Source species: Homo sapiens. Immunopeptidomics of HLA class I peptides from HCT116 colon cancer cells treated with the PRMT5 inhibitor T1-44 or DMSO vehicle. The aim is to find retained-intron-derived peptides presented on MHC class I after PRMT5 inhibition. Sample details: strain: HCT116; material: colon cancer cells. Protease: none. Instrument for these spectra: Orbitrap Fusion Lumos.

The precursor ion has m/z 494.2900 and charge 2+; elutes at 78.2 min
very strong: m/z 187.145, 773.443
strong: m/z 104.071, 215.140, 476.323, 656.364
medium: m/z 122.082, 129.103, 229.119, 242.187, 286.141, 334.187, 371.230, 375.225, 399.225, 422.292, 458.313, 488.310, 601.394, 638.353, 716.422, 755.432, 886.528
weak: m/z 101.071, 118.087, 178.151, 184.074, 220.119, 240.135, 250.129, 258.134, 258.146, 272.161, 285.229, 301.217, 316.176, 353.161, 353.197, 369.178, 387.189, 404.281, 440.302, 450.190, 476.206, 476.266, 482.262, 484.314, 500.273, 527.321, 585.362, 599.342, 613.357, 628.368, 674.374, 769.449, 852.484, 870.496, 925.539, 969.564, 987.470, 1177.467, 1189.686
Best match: TLGDLLKEV
Posterior probability: 0.99
PTMs: none
Formula: C44H78N10O15
Intensity explained: 64%
Cleavages seen: 8 of 8
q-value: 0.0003
Taxon: Homo sapiens
Precursor neutral mass: 986.565 Da
Annotation: y1 (118.09), a2 (187.15), b2 (215.14), y2-H2O (229.12), internal KE-H2O (240.14), internal LK (242.19), internal KE (258.15), b3 (272.16), internal LGD (286.14), b4-H2O (369.18), b7++ (371.23), y3 (375.23), b4 (387.19), internal LGDL (399.23), b5-H2O (482.26), internal LLKE (484.31), y4 (488.31), b5 (500.27), a6 (585.36), y5 (601.39), b6 (613.36), y6 (716.42), y7-H2O (755.43), y7 (773.44), b8-H2O (852.48), b8 (870.50), y8 (886.53)